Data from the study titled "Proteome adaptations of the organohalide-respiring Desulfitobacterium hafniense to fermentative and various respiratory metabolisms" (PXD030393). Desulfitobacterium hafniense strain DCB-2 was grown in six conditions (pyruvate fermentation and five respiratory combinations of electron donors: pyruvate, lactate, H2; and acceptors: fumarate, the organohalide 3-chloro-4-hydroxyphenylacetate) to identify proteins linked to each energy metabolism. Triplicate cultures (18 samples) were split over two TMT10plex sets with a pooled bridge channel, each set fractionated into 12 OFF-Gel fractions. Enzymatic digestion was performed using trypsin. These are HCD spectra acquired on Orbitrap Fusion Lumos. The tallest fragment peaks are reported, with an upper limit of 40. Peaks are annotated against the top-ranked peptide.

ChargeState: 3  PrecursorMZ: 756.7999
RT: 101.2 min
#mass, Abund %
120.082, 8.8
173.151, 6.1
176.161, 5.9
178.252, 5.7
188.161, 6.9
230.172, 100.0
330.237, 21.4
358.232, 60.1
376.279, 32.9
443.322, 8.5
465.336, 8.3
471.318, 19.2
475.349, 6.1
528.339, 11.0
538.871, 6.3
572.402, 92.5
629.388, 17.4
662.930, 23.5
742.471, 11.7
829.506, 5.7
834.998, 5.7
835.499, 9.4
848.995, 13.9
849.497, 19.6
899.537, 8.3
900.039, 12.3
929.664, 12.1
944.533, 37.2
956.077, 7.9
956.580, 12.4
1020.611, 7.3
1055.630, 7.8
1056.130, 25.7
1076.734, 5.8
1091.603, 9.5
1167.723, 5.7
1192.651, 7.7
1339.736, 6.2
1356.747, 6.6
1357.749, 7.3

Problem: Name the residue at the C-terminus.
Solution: Lysine (K)

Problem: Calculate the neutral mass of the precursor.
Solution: In daltons, 2267.378, from (m/z − 1.00728) × 3.

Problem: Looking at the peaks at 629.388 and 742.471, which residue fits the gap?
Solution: Gap 113.083: leucine or isoleucine (L/I), residue mass 113.084.

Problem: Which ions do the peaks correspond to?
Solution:
376.279 y1 +K[TMT6plex]
475.349 y2 +V
572.402 y3 +P
929.664 y4 +K[TMT6plex]
465.336 y4 2+
1076.734 y5 +F
538.871 y5 2+
662.930 y7 2+ +FT
899.537 y12 2+
956.077 y13 2+ +I
358.232 b1 +[TMT6plex]-Q
471.318 b2 +I
528.339 b3 +G
629.388 b4 +T
742.471 b5 +L
829.506 b6 +S
944.533 b7 +D
1091.603 b8 +F
1192.651 b9 +T
848.995 b11 2+ +FK[TMT6plex]
330.237 a1
443.322 a2
120.082 immonium F
230.172 whole tag
849.497 b11 2+ iso1
900.039 y12 2+ iso1
956.580 y13 2+ iso1

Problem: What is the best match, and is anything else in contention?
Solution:
  [TMT6plex]-QIGTLSDFTFK[TMT6plex]PVK[TMT6plex] - 0.99